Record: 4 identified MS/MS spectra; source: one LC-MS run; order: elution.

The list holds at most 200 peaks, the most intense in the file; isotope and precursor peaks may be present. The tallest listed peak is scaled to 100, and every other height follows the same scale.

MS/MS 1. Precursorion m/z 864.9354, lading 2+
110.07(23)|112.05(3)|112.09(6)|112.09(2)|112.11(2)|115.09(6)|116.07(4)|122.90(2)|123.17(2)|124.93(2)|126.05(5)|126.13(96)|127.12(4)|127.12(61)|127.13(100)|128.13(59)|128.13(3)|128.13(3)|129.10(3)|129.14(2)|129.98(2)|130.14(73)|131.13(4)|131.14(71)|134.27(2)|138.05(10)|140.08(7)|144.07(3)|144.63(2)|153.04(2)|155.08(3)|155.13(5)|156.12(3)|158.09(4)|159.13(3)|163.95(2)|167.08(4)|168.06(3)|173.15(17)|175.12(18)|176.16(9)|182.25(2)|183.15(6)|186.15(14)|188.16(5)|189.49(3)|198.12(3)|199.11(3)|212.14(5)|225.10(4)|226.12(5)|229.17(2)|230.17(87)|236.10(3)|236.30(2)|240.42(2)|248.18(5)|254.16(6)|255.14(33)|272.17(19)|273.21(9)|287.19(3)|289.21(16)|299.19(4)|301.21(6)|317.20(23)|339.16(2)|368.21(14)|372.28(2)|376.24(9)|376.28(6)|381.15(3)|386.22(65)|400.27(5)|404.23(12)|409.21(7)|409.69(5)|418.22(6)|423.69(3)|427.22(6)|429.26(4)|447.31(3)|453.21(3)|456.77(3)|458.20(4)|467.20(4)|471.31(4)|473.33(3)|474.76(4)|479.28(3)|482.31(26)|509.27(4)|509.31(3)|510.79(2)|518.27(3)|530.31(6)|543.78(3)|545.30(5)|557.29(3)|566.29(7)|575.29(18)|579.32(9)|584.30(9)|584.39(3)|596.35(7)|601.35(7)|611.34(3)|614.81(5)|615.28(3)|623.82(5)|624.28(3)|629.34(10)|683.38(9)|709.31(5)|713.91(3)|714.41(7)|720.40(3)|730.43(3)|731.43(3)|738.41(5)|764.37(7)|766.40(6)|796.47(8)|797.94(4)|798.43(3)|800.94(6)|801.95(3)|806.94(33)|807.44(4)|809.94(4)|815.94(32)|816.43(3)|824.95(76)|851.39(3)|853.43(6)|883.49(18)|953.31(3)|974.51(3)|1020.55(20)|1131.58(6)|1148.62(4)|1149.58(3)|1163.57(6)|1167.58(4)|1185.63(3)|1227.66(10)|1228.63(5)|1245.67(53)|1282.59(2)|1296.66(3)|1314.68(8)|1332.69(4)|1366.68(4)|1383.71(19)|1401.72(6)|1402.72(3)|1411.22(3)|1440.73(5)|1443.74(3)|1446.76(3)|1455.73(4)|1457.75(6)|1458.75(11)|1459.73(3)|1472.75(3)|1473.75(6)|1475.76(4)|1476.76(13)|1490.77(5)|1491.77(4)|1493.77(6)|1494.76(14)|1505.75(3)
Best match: (tmt)-SS(ph)PQHSLSNPLPR - secure, 98%
Monoisotopic mass: 1727.8559 Da
Marked peaks: 110.07 H immonium; 112.09 R-NH3 immonium; 126.13 tag reporter; 127.12 tag reporter; 127.12 tag reporter; 127.13 tag reporter; 128.13 tag reporter; 128.13 tag reporter; 128.13 tag reporter; 129.14 tag reporter; 130.14 tag reporter; 131.13 tag reporter; 131.14 tag reporter; 158.09 y1-NH3; 175.12 y1; 198.12 int(PQ-CO); 225.10 int(HS); 226.12 int(PQ); 230.17 tag ion; 254.16 y2-H2O; 255.14 y2-NH3; 272.17 y2; 289.21 a1; 317.20 b1; 386.22 b2-H3PO4; 418.22 b6-H3PO4²⁺; 458.20 b6-H2O²⁺; 467.20 b6²⁺; 474.76 b7-H3PO4²⁺; 482.31 y4; 510.79 y9²⁺; 518.27 b8-H3PO4²⁺; 575.29 b9-H3PO4²⁺; 579.32 y5-NH3; 596.35 y5; 611.34 b4-H3PO4; 615.28 b9-H2O²⁺; 623.82 b10-H3PO4²⁺; 624.28 b9²⁺; 683.38 y6; 709.31 b4; 796.47 y7; 815.94 precursor-H3PO4²⁺; 883.49 y8; 1020.55 y9; 1131.58 y10-NH3; 1148.62 y10; 1149.58 b9-H3PO4; 1227.66 y11-H2O; 1228.63 y11-NH3; 1245.67 y11; 1314.68 y12-H3PO4

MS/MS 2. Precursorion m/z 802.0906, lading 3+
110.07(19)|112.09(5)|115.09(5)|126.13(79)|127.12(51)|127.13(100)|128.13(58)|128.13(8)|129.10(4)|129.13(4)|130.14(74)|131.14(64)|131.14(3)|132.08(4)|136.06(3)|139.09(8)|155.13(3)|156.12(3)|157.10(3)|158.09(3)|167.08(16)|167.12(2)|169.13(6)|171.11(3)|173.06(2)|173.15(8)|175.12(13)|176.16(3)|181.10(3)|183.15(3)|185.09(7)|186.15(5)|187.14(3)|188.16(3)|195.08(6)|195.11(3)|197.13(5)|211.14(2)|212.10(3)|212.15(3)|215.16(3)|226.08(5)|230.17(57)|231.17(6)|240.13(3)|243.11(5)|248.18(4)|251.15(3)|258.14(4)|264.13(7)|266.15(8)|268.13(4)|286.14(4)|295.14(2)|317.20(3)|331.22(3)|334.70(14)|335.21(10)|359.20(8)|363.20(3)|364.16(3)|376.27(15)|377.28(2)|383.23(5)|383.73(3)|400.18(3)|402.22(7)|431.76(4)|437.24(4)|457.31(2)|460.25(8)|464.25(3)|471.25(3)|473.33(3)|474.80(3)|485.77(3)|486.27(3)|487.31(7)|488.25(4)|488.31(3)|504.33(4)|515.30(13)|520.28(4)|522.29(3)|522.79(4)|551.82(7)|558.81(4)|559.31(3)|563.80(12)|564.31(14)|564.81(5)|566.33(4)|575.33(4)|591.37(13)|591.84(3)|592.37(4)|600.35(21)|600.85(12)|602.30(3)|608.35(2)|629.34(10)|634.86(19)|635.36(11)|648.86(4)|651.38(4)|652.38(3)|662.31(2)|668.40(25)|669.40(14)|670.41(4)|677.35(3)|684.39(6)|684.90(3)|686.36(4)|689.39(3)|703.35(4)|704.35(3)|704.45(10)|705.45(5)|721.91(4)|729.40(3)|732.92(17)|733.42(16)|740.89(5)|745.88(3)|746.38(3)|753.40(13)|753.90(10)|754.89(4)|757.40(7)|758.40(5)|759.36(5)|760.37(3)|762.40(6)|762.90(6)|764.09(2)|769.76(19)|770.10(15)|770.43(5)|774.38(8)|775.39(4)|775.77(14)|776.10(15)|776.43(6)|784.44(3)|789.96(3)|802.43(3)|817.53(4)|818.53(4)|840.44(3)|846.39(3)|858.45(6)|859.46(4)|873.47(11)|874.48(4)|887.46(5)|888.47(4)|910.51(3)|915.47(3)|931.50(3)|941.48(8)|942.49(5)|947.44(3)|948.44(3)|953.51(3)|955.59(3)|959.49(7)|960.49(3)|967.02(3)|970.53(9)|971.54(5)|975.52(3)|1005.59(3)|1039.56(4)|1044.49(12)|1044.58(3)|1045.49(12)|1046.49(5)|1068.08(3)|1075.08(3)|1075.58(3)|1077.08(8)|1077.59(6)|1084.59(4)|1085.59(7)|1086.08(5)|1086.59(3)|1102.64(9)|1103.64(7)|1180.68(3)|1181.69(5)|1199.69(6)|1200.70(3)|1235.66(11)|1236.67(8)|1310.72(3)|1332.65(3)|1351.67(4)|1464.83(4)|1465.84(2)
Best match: (tmt)-EENTAIRT(ph)PEHLISQK(tmt) - probable, 90%
Monoisotopic mass: 2403.2565 Da
Marked peaks: 110.07 H immonium; 112.09 R-NH3 immonium; 126.13 tag reporter; 127.12 tag reporter; 127.13 tag reporter; 128.13 tag reporter; 128.13 tag reporter; 129.13 tag reporter; 130.14 tag reporter; 131.14 tag reporter; 131.14 tag reporter; 230.17 tag ion; 231.17 tag ion M+1; 331.22 a1; 376.27 y1; 377.28 y1 M+1; 487.31 y2-NH3; 488.25 b2; 488.31 y2-NH3 M+1; 504.33 y2; 522.29 b7²⁺; 522.79 b7²⁺ M+1; 563.80 b8-H3PO4²⁺; 564.31 b8-H3PO4²⁺ M+1; 564.81 b8-H3PO4²⁺ M+2; 591.37 y3; 592.37 y3 M+1; 602.30 b3; 703.35 b4; 704.35 b4 M+1; 704.45 y4; 705.45 y4 M+1; 746.38 a5; 774.38 b5; 775.39 b5 M+1; 817.53 y5; 818.53 y5 M+1; 887.46 b6; 888.47 b6 M+1; 1180.68 y8

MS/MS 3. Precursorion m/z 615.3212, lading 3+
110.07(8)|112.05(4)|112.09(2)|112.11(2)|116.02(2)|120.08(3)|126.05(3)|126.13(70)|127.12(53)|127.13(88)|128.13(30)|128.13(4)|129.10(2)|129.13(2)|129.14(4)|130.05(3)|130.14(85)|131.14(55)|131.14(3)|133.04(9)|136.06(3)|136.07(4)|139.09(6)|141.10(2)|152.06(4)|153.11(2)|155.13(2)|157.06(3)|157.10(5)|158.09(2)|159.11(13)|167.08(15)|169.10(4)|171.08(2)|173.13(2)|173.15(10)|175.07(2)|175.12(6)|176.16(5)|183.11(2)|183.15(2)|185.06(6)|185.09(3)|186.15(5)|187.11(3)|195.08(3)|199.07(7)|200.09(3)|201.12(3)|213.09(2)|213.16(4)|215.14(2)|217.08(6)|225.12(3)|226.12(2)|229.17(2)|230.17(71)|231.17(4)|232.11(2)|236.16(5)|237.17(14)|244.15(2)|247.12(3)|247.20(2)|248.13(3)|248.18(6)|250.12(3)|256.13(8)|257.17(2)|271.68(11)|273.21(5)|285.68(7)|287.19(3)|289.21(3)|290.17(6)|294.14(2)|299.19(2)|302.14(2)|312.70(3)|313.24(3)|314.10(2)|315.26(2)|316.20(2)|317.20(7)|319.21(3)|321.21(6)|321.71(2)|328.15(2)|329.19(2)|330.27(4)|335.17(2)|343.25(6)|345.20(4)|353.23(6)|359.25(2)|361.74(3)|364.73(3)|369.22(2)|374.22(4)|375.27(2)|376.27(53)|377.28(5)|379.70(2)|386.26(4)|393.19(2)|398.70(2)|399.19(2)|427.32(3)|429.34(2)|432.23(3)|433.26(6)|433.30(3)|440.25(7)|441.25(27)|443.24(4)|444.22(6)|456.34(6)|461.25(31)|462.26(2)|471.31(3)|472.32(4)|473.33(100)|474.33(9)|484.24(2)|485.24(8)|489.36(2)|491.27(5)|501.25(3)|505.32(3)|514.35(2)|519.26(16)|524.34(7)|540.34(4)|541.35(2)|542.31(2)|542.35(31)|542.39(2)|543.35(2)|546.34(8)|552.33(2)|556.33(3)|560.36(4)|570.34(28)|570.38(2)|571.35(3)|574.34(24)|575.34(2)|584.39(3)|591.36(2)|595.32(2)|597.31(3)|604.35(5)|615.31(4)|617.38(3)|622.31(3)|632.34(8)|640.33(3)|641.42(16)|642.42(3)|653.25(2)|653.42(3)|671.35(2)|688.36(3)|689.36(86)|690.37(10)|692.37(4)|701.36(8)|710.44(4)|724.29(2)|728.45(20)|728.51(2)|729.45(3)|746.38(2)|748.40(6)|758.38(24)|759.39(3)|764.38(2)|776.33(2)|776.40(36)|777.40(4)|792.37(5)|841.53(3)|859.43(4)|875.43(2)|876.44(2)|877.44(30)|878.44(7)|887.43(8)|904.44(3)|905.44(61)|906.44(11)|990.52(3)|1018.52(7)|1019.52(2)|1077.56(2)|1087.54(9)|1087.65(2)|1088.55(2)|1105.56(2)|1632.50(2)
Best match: (tmt)-SGSLDSELSVS(ph)PK(tmt) - secure, 99%
Monoisotopic mass: 1842.9382 Da
Marked peaks: 126.13 tag reporter; 127.12 tag reporter; 127.13 tag reporter; 128.13 tag reporter; 128.13 tag reporter; 129.13 tag reporter; 129.14 tag reporter; 130.14 tag reporter; 131.14 tag reporter; 131.14 tag reporter; 159.11 int(SV-CO); 169.10 int(SV-H2O); 173.13 int(SL-CO); 183.11 int(SL-H2O); 187.11 int(SV); 199.07 int(SE-H2O); 201.12 int(SL); 217.08 int(SE); 230.17 tag ion; 231.17 tag ion M+1; 237.17 y2²⁺; 271.68 y3-H3PO4²⁺; 289.21 a1; 317.20 b1; 321.21 y4-H3PO4²⁺; 321.71 y4-H3PO4²⁺ M+1; 359.25 y1-NH3; 364.73 y5-H3PO4²⁺; 374.22 b2; 376.27 y1; 377.28 y1 M+1; 433.26 a3; 443.24 b3-H2O; 461.25 b3; 462.26 b3 M+1; 473.33 y2; 474.33 y2 M+1; 542.35 y3-H3PO4; 543.35 y3-H3PO4 M+1; 546.34 a4; 556.33 b4-H2O; 574.34 b4; 575.34 b4 M+1; 622.31 y3-H2O; 640.33 y3; 641.42 y4-H3PO4; 642.42 y4-H3PO4 M+1; 671.35 b5-H2O; 689.36 b5; 690.37 b5 M+1; 728.45 y5-H3PO4; 729.45 y5-H3PO4 M+1; 748.40 a6; 758.38 b6-H2O; 759.39 b6-H2O M+1; 764.38 y12²⁺; 776.40 b6; 777.40 b6 M+1; 841.53 y6-H3PO4; 877.44 a7; 878.44 a7 M+1; 887.43 b7-H2O; 905.44 b7; 906.44 b7 M+1; 990.52 a8; 1018.52 b8; 1019.52 b8 M+1; 1077.56 a9; 1087.54 b9-H2O; 1088.55 b9-H2O M+1; 1105.56 b9

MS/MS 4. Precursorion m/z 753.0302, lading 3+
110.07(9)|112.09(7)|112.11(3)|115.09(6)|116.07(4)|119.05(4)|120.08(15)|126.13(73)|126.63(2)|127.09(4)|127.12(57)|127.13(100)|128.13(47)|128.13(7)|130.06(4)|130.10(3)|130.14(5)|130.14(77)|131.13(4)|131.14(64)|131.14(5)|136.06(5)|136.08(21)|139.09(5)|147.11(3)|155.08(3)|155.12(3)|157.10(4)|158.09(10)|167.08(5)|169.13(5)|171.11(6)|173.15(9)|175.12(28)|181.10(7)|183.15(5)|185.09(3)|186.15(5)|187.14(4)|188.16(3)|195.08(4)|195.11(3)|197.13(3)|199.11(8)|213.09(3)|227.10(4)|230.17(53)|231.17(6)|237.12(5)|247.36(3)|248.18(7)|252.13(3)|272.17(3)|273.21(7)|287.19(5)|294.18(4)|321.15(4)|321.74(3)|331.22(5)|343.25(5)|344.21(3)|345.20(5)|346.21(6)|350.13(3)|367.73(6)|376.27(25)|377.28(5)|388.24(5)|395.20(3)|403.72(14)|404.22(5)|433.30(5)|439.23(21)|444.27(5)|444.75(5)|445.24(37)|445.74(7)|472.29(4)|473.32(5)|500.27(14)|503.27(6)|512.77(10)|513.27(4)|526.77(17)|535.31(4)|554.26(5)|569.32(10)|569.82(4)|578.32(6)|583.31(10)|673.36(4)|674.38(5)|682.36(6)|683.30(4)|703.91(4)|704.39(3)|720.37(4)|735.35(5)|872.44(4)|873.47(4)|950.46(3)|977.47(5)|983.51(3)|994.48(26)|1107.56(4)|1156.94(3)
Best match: (tmt)-GTFRDT(ph)YIPTIEDTYR - secure, 99%
Monoisotopic mass: 2256.0667 Da
Marked peaks: 112.09 R-NH3 immonium; 120.08 F immonium; 126.13 tag reporter; 127.12 tag reporter; 127.13 tag reporter; 128.13 tag reporter; 128.13 tag reporter; 130.14 tag reporter; 130.14 tag reporter; 131.13 tag reporter; 131.14 tag reporter; 131.14 tag reporter; 136.08 Y immonium; 158.09 y1-NH3; 171.11 int(PT-CO); 175.12 y1; 181.10 int(PT-H2O); 199.11 int(PT); 230.17 tag ion; 231.17 tag ion M+1; 287.19 b1; 321.15 y2-NH3; 346.21 b4²⁺; 388.24 b2; 395.20 b5-NH3²⁺; 403.72 b5²⁺; 404.22 b5²⁺ M+1; 439.23 y3; 445.24 b6-H3PO4²⁺; 445.74 b6-H3PO4²⁺ M+1; 526.77 b7-H3PO4²⁺; 535.31 b3; 554.26 y4; 583.31 b8-H3PO4²⁺; 674.38 b4-NH3; 682.36 b10-H3PO4²⁺; 683.30 y5; 720.37 precursor-H3PO4³⁺; 994.48 y8; 1107.56 y9

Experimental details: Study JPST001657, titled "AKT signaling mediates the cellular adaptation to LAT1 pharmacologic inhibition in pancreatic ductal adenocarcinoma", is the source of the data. Sample organism: Homo sapiens. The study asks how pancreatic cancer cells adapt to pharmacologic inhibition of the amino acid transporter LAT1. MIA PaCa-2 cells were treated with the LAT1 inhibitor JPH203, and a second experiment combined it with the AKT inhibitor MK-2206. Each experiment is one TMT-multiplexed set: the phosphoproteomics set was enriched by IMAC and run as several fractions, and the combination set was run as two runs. Protein digestion was performed with trypsin. These spectra were measured on Q Exactive.